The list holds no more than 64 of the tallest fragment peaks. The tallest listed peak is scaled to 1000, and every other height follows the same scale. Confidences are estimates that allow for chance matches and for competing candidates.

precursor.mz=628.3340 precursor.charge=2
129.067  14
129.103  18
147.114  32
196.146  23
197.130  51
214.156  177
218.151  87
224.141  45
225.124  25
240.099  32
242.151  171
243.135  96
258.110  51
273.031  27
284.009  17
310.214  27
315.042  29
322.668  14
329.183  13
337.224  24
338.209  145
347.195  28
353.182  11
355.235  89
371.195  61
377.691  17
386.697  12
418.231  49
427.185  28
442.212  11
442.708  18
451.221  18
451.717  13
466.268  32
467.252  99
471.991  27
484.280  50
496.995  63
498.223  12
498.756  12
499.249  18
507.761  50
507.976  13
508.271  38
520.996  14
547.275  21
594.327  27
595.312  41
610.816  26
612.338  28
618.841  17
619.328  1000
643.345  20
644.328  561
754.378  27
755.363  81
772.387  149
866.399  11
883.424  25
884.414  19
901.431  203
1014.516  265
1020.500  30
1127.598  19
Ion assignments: y1 147.114, y2 218.151, y3 347.195, y4 418.231, y5 547.275, y6 644.328, y6++ 322.668, y7 772.387, y7++ 386.697, y8 901.431, y8++ 451.221, y9 1014.516, y9++ 507.761, y10 1127.598, b2 242.151, b3 355.235, b4 484.280, b5 612.338, y1-H2O 129.103, y3-H2O 329.183, y7-H2O 754.378, y7-NH3 755.363, y7-H2O++ 377.691, y8-H2O 883.424, y8-H2O++ 442.212, y8-NH3++ 442.708, y9-H2O++ 498.756, y9-NH3++ 499.249, b2-H2O 224.141, b2-NH3 225.124, b3-H2O 337.224, b3-NH3 338.209, b4-H2O 466.268, b4-NH3 467.252, b5-H2O 594.327, b5-NH3 595.312, b9-H2O 1020.500, a2 214.156, parent-H2O++ 619.328, EQ-H2O internal 240.099, LE internal 243.135, EQ internal 258.110, LEQ-H2O internal 353.182, LEQ internal 371.195, PQ[Deamidated]AE internal 427.185, PQ[Deamidated]AEA internal 498.223
Interpretation: QLLEQPQ[Deamidated]AEAK
Estimated probability: 99%
Modified residues: deamidation on Q7; Elemental formula: C54H90N14O20; Calculated monoisotopic mass: 1254.6456 Da; Mass error: +6.3 ppm; Matched intensity: 90%; Protein match: Dystrophin (DMD, P11532); Position in protein: 3595-3605; Species: Homo sapiens; Precursor neutral mass: 1254.653 Da; Order not shown by the fragments: none

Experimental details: Organism of origin: Homo sapiens. The enzyme used for digestion was trypsin. For these spectra the fragmentation method was HCD.